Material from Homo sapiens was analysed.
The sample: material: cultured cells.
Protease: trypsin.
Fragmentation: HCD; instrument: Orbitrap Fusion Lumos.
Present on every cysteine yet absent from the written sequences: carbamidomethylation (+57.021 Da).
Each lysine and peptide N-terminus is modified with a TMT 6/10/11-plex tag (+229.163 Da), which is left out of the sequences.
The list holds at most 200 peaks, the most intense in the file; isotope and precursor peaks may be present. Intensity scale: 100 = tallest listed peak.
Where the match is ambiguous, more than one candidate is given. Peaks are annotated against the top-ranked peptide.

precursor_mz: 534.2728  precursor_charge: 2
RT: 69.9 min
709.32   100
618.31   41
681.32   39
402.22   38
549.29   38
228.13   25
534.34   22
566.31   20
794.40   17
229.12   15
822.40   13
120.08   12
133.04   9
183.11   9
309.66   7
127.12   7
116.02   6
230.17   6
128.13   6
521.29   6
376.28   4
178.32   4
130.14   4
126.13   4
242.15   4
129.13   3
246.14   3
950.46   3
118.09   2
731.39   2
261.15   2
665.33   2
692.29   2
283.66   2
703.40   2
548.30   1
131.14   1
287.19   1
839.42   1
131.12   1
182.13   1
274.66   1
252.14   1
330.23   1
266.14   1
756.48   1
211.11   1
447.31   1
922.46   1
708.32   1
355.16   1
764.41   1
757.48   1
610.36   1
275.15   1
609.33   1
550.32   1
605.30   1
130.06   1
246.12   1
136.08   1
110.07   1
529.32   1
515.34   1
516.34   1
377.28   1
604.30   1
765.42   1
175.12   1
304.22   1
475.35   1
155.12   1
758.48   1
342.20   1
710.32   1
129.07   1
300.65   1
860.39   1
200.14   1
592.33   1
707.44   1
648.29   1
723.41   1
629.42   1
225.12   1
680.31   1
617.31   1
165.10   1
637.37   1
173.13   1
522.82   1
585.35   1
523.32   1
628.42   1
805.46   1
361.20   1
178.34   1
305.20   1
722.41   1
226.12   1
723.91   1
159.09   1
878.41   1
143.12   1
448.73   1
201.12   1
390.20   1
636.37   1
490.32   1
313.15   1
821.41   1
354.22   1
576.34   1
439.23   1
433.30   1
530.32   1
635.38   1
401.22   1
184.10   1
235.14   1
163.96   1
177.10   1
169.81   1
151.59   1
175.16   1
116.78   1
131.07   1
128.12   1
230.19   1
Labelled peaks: 118.09 [y1], 246.14 [y2], 287.19 [b1], 402.22 [b2], 549.29 [b3], 709.32 [b4], 822.40 [b5], 950.46 [b6], 228.13 [y2-H2O], 229.12 [y2-NH3], 342.20 [y3-NH3], 521.29 [a3], 681.32 [a4], 794.40 [a5], 922.46 [a6], 242.15 [internal IQ], 120.08 [imm(F)], 133.04 [imm(C(cam))], 230.17 [whole tag], 126.13 [tag reporter], 127.12 [tag reporter], 128.12 [tag reporter], 128.13 [tag reporter], 129.13 [tag reporter], 130.14 [tag reporter], 131.14 [tag reporter], 710.32 [b4 isotope]
Sequence: GDFCIQV, probability 99%
Mods: only the fixed ones | Formula: C44[13C]4H75N10[15N]O14S | Intensity explained: 67% | Bonds covered: 6 of 6 | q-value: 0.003 | Residues whose order the peaks leave open: none